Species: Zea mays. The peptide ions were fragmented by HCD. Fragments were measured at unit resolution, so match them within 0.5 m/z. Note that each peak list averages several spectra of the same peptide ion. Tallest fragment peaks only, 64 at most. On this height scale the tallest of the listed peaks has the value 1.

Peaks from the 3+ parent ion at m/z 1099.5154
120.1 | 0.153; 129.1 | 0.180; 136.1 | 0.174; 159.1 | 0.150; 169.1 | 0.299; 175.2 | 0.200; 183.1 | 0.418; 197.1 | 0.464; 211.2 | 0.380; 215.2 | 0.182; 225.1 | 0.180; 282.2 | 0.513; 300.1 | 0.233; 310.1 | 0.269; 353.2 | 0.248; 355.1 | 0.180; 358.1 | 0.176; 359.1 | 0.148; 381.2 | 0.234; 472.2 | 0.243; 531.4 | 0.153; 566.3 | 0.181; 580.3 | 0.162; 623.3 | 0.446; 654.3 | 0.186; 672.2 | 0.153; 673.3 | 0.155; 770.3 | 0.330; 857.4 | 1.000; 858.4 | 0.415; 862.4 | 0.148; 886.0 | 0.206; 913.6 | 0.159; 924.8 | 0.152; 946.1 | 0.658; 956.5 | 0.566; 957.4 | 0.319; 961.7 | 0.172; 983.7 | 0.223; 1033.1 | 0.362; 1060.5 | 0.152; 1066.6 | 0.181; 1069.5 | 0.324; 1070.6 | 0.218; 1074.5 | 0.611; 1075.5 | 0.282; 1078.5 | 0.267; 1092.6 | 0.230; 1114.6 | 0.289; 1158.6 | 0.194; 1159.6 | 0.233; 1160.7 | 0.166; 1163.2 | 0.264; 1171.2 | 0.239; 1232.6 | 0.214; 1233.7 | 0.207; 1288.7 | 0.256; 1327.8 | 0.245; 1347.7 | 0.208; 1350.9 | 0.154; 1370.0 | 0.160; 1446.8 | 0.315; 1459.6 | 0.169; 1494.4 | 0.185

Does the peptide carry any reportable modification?
Yes, list oxidation on M8.

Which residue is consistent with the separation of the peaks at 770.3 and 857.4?
A gap of 87.1 fits serine (S), residue mass 87.0.

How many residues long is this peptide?
Its length is 30 residues.

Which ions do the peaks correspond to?
y1 = 175.2, y5 = 566.3, y6 = 623.3, y7 = 770.3, y8 = 857.4, y9 = 956.5, y10 = 1069.5, y11 = 1232.6, y12 = 1347.7, y24^2 = 1350.9, y27^2 = 1494.4, y29^3 = 1066.6, b2 = 197.1, b3 = 310.1, b4 = 381.2, b7 = 654.3, b11 = 1114.6, b19^2 = 1033.1, b21^2 = 1171.2, a2 = 169.1, a3 = 282.2, a4 = 353.2, immonium F = 120.1, immonium Y = 136.1, y8+i = 858.4, y9+i = 957.4, y10+i = 1070.6, y11+i = 1233.7

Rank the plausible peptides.
VPLASEGM(+15.99)TLVHSNYNGYDYLVSFGGYNGR
Confidence: 99%